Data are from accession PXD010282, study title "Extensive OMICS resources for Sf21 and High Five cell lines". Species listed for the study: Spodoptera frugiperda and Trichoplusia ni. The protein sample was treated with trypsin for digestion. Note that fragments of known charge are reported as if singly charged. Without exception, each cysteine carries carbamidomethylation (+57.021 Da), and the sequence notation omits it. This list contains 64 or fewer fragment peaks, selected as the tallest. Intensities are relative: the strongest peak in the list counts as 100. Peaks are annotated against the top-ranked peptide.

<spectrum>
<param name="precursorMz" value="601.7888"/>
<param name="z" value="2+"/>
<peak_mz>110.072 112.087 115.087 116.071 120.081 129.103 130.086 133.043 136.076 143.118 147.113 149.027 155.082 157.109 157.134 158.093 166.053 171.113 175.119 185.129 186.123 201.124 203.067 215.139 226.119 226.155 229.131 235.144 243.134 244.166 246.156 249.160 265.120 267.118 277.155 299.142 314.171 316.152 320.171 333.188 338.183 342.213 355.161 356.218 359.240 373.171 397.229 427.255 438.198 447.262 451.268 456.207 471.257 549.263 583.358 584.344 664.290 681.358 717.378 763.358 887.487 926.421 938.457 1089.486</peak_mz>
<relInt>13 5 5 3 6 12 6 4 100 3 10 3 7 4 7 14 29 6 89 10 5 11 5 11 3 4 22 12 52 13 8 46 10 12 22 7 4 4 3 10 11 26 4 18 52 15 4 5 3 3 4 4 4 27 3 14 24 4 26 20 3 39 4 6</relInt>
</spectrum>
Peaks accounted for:
y1	175.119
y3	333.188
y5	549.263
y6	664.290
y7	763.358
y8	926.421
y9	1089.486
b2	277.155
y1-H2O	157.109
y1-NH3	158.093
a2	249.160
internal DS	203.067
imm R-NH3	112.087
imm Y	136.076
Best hit: LYYVDSEGTR - secure, 99%
Calculated monoisotopic mass: 1201.5615 Da; Bond coverage: 7 of 9; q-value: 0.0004; Cleavage: one end was not made by the enzyme; Residues the ladder does not order: S6-E7, G8-T9